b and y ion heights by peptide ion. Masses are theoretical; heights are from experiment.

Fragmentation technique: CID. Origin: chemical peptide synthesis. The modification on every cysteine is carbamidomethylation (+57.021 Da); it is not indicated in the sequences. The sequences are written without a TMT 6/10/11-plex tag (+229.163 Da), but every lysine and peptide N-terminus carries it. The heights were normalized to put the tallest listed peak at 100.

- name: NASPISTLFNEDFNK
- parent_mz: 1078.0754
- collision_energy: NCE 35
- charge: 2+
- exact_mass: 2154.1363
mz 344.2131 ab 25 label b1
mz 376.2757 ab 13 label y1
mz 415.2502 ab 28 label b2
mz 490.3187 ab 16 label y2
mz 502.2823 ab 59 label b3
mz 599.3350 ab 5 label b4
mz 637.3871 ab 100 label y3
mz 712.4191 ab 35 label b5
mz 752.4140 ab 34 label y4
mz 799.4511 ab 18 label b6
mz 827.4379 ab 2 label y12(2+)
mz 870.9539 ab 1 label y13(2+)
mz 881.4566 ab 17 label y5
mz 900.4988 ab 15 label b7
mz 995.4995 ab 52 label y6
mz 1013.5829 ab 29 label b8
mz 1142.5680 ab 57 label y7
mz 1160.6512 ab 23 label b9
mz 1255.6520 ab 32 label y8
mz 1274.6942 ab 11 label b10
mz 1356.6997 ab 22 label y9
mz 1403.7368 ab 17 label b11
mz 1443.7317 ab 47 label y10
mz 1518.7638 ab 60 label b12
mz 1556.8158 ab 4 label y11
mz 1653.8685 ab 75 label y12
mz 1665.8322 ab 6 label b13
mz 1740.9006 ab 19 label y13
mz 1779.8751 ab 9 label b14
mz 1811.9377 ab 10 label y14

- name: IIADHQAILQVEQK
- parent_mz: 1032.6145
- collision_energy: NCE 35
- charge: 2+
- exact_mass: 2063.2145
mz 343.2543 ab 15 label b1
mz 376.2757 ab 11 label y1
mz 456.3383 ab 16 label b2
mz 489.7821 ab 3 label b7(2+)
mz 504.3343 ab 18 label y2
mz 527.3754 ab 12 label b3
mz 546.3242 ab 2 label b8(2+)
mz 633.3769 ab 22 label y3
mz 642.4024 ab 100 label b4
mz 643.3875 ab 21 label y9(2+)
mz 666.8955 ab 2 label b10(2+)
mz 711.9169 ab 3 label y10(2+)
mz 716.4297 ab 1 label b11(2+)
mz 732.4453 ab 23 label y4
mz 779.4613 ab 19 label b5
mz 780.9510 ab 5 label b12(2+)
mz 844.9803 ab 4 label b13(2+)
mz 860.5039 ab 21 label y5
mz 861.4910 ab 14 label y13(2+)
mz 907.5199 ab 30 label b6
mz 973.5880 ab 51 label y6
mz 978.5570 ab 30 label b7
mz 1086.6720 ab 23 label y7
mz 1091.6411 ab 30 label b8
mz 1157.7091 ab 39 label y8
mz 1204.7251 ab 19 label b9
mz 1285.7677 ab 19 label y9
mz 1332.7837 ab 16 label b10
mz 1422.8267 ab 73 label y10
mz 1431.8522 ab 12 label b11
mz 1537.8535 ab 11 label y11
mz 1560.8947 ab 11 label b12
mz 1608.8907 ab 12 label y12
mz 1688.9532 ab 6 label b13
mz 1721.9747 ab 9 label y13

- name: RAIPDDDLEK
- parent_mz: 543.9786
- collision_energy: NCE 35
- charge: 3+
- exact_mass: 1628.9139
mz 193.6393 ab 2 label b1(2+)
mz 229.1579 ab 3 label b2(2+)
mz 285.6999 ab 5 label b3(2+)
mz 334.2263 ab 2 label b4(2+)
mz 376.2757 ab 18 label y1
mz 391.7397 ab 62 label b5(2+)
mz 449.2532 ab 53 label b6(2+)
mz 457.3084 ab 2 label b2
mz 505.3183 ab 27 label y2
mz 506.7667 ab 100 label b7(2+)
mz 530.7716 ab 4 label y7(2+)
mz 563.3087 ab 13 label b8(2+)
mz 570.3925 ab 5 label b3
mz 618.4024 ab 32 label y3
mz 627.8300 ab 8 label b9(2+)
mz 733.4293 ab 24 label y4
mz 782.4722 ab 1 label b5
mz 848.4563 ab 22 label y5
mz 897.4991 ab 1 label b6
mz 1012.5261 ab 2 label b7
mz 1060.5360 ab 2 label y7

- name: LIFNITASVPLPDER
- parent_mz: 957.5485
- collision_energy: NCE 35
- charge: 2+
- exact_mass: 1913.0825
mz 304.1616 ab 51 label y2
mz 343.2543 ab 34 label b1
mz 419.1885 ab 1 label y3
mz 456.3383 ab 44 label b2
mz 516.2413 ab 15 label y4
mz 603.4067 ab 23 label b3
mz 629.3253 ab 3 label y5
mz 717.4497 ab 66 label b4
mz 726.3781 ab 100 label y6
mz 786.4250 ab 2 label y14(2+)
mz 825.4465 ab 18 label y7
mz 830.5338 ab 53 label b5
mz 912.4785 ab 33 label y8
mz 931.5814 ab 28 label b6
mz 983.5156 ab 27 label y9
mz 1002.6185 ab 31 label b7
mz 1084.5634 ab 72 label y10
mz 1089.6505 ab 40 label b8
mz 1188.7190 ab 24 label b9
mz 1197.6473 ab 22 label y11
mz 1285.7717 ab 2 label b10
mz 1311.6903 ab 32 label y12
mz 1398.8558 ab 17 label b11
mz 1458.7587 ab 53 label y13
mz 1571.8428 ab 33 label y14
mz 1610.9355 ab 26 label b13
mz 1739.9781 ab 5 label b14

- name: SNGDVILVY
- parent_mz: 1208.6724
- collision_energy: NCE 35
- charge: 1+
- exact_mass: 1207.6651
mz 603.2936 ab 31 label b4
mz 702.3620 ab 20 label b5
mz 815.4460 ab 39 label b6
mz 928.5301 ab 64 label b7
mz 1027.5985 ab 100 label b8

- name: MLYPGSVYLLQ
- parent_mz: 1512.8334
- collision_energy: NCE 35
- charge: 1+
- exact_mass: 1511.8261
mz 474.2948 ab 9 label b2
mz 637.3581 ab 44 label b3
mz 734.4108 ab 2 label b4
mz 791.4323 ab 5 label b5
mz 876.4825 ab 14 label y8
mz 878.4644 ab 21 label b6
mz 977.5328 ab 38 label b7
mz 1039.5459 ab 5 label y9
mz 1140.5961 ab 51 label b8
mz 1152.6299 ab 1 label y10
mz 1253.6802 ab 82 label b9
mz 1366.7642 ab 100 label b10

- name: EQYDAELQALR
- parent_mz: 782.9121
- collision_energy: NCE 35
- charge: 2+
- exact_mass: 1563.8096
mz 288.2030 ab 1 label y2
mz 359.2401 ab 17 label y3
mz 487.2987 ab 18 label y4
mz 539.7800 ab 5 label y9(2+)
mz 600.3828 ab 45 label y5
mz 650.3347 ab 10 label b3
mz 729.4254 ab 8 label y6
mz 765.3616 ab 95 label b4
mz 800.4625 ab 100 label y7
mz 836.3987 ab 12 label b5
mz 915.4894 ab 12 label y8
mz 965.4413 ab 50 label b6
mz 1078.5254 ab 27 label b7
mz 1206.6113 ab 29 label y10
mz 1277.6211 ab 11 label b9
mz 1390.7052 ab 13 label b10

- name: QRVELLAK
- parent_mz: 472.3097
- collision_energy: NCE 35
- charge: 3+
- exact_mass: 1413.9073
mz 188.6415 ab 2 label y1(2+)
mz 257.6686 ab 22 label b2(2+)
mz 280.7021 ab 3 label y3(2+)
mz 307.2028 ab 6 label b3(2+)
mz 337.2441 ab 2 label y4(2+)
mz 358.2288 ab 15 label b1
mz 371.7241 ab 86 label b4(2+)
mz 376.2757 ab 45 label y1
mz 428.2661 ab 27 label b5(2+)
mz 447.3128 ab 100 label y2
mz 451.2996 ab 10 label y6(2+)
mz 484.8082 ab 20 label b6(2+)
mz 514.3299 ab 8 label b2
mz 520.3267 ab 19 label b7(2+)
mz 529.3502 ab 45 label y7(2+)
mz 560.3969 ab 47 label y3
mz 613.3983 ab 3 label b3
mz 673.4810 ab 40 label y4
mz 742.4409 ab 5 label b4
mz 802.5236 ab 5 label y5
mz 855.5250 ab 5 label b5
mz 901.5920 ab 5 label y6
mz 968.6090 ab 3 label b6
mz 1039.6461 ab 4 label b7

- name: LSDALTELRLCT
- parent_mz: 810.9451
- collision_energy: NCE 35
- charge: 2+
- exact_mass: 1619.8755
mz 280.0962 ab 2 label y2
mz 343.2543 ab 13 label b1
mz 430.2863 ab 8 label b2
mz 538.7921 ab 1 label y9(2+)
mz 545.3132 ab 100 label b3
mz 549.2814 ab 8 label y4
mz 596.3055 ab 3 label y10(2+)
mz 614.8586 ab 25 label b9(2+)
mz 616.3503 ab 24 label b4
mz 639.8215 ab 9 label y11(2+)
mz 662.3654 ab 69 label y5
mz 671.4006 ab 11 label b10(2+)
mz 729.4344 ab 42 label b5
mz 751.4160 ab 79 label b11(2+)
mz 791.4080 ab 9 label y6
mz 830.4821 ab 8 label b6
mz 892.4557 ab 10 label y7
mz 959.5247 ab 52 label b7
mz 1005.5397 ab 8 label y8
mz 1072.6088 ab 8 label b8
mz 1076.5769 ab 92 label y9
mz 1191.6038 ab 6 label y10
mz 1278.6359 ab 28 label y11
mz 1341.7939 ab 2 label b10

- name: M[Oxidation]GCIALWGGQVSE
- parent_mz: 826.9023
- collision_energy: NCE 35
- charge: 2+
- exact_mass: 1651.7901
mz 334.1609 ab 6 label y3
mz 377.2056 ab 2 label b1
mz 519.2409 ab 4 label y5
mz 576.2624 ab 40 label y6
mz 594.2577 ab 4 label b3
mz 707.3418 ab 19 label b4
mz 762.3417 ab 68 label y7
mz 778.3789 ab 34 label b5
mz 875.4258 ab 17 label y8
mz 891.4630 ab 74 label b6
mz 946.4629 ab 13 label y9
mz 1059.5470 ab 2 label y10
mz 1077.5422 ab 100 label b7
mz 1134.5637 ab 9 label b8
mz 1191.5852 ab 4 label b9
mz 1276.5990 ab 2 label y12
mz 1319.6438 ab 11 label b10
mz 1418.7122 ab 2 label b11